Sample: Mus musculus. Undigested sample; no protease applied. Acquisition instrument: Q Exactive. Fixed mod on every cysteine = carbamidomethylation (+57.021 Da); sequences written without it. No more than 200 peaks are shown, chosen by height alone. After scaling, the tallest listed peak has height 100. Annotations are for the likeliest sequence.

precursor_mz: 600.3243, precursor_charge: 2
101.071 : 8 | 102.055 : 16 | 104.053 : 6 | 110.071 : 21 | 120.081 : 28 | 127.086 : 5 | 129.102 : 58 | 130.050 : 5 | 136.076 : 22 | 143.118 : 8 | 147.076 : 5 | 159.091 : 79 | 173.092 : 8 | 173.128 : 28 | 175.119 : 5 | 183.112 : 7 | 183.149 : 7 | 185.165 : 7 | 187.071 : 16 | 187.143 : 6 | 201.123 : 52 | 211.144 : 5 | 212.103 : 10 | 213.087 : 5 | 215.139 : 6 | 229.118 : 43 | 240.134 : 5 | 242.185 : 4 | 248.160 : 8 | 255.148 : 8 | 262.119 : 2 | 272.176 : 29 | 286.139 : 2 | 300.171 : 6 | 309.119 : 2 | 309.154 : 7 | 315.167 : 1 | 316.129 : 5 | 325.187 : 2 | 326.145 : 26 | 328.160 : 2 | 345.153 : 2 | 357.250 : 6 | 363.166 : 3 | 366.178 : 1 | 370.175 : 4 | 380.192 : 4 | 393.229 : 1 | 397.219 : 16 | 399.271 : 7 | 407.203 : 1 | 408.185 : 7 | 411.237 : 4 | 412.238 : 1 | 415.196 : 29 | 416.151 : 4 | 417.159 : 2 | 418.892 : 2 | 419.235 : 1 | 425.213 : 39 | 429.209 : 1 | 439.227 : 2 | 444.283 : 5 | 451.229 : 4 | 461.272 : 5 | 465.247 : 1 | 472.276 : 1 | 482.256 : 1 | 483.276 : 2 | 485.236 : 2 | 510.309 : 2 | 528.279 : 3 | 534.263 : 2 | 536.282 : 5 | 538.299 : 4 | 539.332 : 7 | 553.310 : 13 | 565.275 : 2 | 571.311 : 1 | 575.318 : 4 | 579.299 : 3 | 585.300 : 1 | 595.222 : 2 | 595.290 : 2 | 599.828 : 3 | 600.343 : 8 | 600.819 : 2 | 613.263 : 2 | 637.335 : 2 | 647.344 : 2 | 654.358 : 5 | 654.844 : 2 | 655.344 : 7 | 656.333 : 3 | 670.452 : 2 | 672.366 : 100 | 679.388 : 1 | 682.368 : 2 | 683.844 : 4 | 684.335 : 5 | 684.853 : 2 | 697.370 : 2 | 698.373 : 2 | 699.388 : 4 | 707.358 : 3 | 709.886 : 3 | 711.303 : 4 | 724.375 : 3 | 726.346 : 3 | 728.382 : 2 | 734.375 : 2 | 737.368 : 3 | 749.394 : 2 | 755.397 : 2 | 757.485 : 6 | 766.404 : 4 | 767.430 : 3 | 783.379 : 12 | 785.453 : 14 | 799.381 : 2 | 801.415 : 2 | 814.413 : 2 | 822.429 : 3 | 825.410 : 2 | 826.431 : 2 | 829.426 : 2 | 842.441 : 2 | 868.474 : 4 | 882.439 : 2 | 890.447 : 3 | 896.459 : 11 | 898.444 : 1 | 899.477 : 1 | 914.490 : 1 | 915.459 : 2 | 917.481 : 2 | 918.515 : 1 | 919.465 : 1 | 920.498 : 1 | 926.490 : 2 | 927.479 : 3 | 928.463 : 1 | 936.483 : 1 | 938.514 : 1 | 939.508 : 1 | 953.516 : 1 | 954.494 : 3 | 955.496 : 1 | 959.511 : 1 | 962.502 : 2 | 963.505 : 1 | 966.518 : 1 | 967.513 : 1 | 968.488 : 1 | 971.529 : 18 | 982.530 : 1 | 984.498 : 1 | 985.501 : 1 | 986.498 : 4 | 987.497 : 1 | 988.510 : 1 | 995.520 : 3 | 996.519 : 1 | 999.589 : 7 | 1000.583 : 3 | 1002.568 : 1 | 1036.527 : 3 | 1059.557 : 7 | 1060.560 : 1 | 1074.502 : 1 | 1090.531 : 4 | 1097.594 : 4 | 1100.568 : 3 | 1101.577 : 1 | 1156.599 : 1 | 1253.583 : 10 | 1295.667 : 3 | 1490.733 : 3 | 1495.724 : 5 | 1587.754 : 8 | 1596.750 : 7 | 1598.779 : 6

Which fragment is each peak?
mz,ion
248.16,y2 +KT
461.27,y4 +NV
575.32,y5 +N
672.37,y6 +P
785.45,y7 +I
393.23,y7 2+
971.53,y8 +W
1100.57,y9 +E
229.12,b2 +VE
415.20,b3 +W
528.28,b4 +I
102.06,y1-H2O
654.36,y6-H2O
655.34,y6-NH3
767.43,y7-H2O
953.52,y8-H2O
954.49,y8-NH3
201.12,a2
325.19,int IPN
326.15,int PNN
328.16,int NNV
397.22,int WIP
425.21,int PNNV
439.23,int IPNN
553.31,int PNNVK
159.09,immonium W
955.50,y8-NH3 13C
1101.58,y9 13C

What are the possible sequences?
VEWIPNNVKT
Est. probability: 99%

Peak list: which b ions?
b2, b3 and b4.

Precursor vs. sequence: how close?
The calculated value is m/z 600.3246, and the resulting error is -0.5 ppm.

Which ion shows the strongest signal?
m/z 672.366 corresponds to y6, i.e. the last 6 residues (PNNVKT), charge 1+.